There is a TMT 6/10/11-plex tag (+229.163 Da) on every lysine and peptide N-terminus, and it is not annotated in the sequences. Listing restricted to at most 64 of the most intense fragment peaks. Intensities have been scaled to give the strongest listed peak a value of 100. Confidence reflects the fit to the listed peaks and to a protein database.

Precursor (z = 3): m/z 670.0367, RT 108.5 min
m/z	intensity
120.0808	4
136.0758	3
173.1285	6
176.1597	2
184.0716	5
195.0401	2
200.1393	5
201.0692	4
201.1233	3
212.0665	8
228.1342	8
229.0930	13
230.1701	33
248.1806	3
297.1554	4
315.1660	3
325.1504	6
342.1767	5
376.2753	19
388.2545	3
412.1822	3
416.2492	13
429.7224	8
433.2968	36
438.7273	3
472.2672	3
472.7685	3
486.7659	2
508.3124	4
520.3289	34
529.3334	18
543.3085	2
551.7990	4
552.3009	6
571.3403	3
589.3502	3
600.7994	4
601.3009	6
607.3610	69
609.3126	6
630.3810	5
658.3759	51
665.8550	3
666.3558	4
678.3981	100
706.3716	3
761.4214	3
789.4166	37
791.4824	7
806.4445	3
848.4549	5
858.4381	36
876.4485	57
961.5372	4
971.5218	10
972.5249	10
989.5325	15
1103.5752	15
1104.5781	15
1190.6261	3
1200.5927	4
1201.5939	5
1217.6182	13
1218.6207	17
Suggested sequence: WLEMSINNIASSGK
Estimated confidence: 99%
Modifications: only the fixed ones; Elemental formula: C83[13C]8H148N20[15N]2O26S; Matched intensity: 86%; Bond coverage: 13 of 13; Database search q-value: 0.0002; Residues the ladder does not order: none
Identified fragments: 376.2753 is y(1) +K, 433.2968 is y(2) +G, 520.3289 is y(3) +S, 607.3610 is y(4) +S, 678.3981 is y(5) +A, 791.4824 is y(6) +I, 416.2492 is b(1) +W, 529.3334 is b(2) +L, 658.3759 is b(3) +E, 789.4166 is b(4) +M, 876.4485 is b(5) +S, 989.5325 is b(6) +I, 1103.5752 is b(7) +N, 1217.6182 is b(8) +N, 589.3502 is y(4)-H2O, 858.4381 is b(5)-H2O, 971.5218 is b(6)-H2O, 1200.5927 is b(8)-NH3, 388.2545 is a(1), 630.3810 is a(3), 761.4214 is a(4), 848.4549 is a(5), 961.5372 is a(6), 173.1285 is internal-SI-CO, 200.1393 is internal-IN-CO, 201.1233 is internal-SI, 228.1342 is internal-IN, 229.0930 is internal-NN, 297.1554 is internal-SIN-H2O, 315.1660 is internal-SIN, 342.1767 is internal-INN, 230.1701 is tag ion, 972.5249 is b(6)-H2O isotope, 1104.5781 is b(7) isotope, 1201.5939 is b(8)-NH3 isotope, 1218.6207 is b(8) isotope

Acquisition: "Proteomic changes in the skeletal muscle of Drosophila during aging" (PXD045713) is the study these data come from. Origin (species): Drosophila melanogaster. Recorded for this sample: run type: fraction series; strain: w1118; material: thorax (skeletal muscle), male; mixed conditions: age 1 week and 8 weeks; fraction: 11. Cleaved with trypsin. The peptide ions were fragmented by HCD; the mass spectrometer was Orbitrap Fusion.